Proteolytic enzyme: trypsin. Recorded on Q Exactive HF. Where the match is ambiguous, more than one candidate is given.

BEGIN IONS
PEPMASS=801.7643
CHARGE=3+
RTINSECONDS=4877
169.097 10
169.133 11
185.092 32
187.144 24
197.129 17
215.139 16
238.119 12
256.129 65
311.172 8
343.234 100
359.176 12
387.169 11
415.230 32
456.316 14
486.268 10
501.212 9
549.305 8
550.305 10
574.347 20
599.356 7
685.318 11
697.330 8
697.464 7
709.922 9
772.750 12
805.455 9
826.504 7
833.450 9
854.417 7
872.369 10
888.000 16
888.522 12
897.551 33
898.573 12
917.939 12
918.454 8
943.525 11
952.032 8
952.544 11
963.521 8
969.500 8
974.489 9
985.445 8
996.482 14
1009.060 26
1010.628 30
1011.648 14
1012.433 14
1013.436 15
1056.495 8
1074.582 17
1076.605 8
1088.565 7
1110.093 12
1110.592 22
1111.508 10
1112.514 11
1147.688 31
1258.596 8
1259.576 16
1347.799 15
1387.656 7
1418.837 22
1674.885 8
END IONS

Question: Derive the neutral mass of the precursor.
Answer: Take the m/z, subtract 1.00728, multiply what remains by 3, and you get 2402.271 Da.

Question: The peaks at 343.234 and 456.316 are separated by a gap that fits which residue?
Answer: With a residue mass of 113.084, leucine or isoleucine (L/I) matches the gap of 113.082.

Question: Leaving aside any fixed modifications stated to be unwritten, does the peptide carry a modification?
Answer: No modifications to list.

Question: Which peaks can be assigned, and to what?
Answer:
mz,ion
169.097,internal PA
169.133,internal PV-CO
185.092,b2+
197.129,internal PV
238.119,b3-H2O+
256.129,b3+
343.234,y3+
359.176,a4+
387.169,b4+
456.316,y4+
501.212,b5+
574.347,y10++
697.330,b13++
697.464,y6+
709.922,y13++
772.750,y21+++
826.504,y7+
872.369,b8+
888.000,y16++
897.551,y8+
917.939,b17++
943.525,y17-NH3++
952.032,y17++
974.489,b18++
985.445,b9+
1009.060,y18++
1010.628,y9+
1056.495,b10+
1074.582,y19++
1110.093,y20++
1110.592,y20++ isotope
1147.688,y10+
1347.799,y12+
1418.837,y13+

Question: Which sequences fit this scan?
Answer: SPAMNQDQIASIHLAEQLLPVK (almost certain)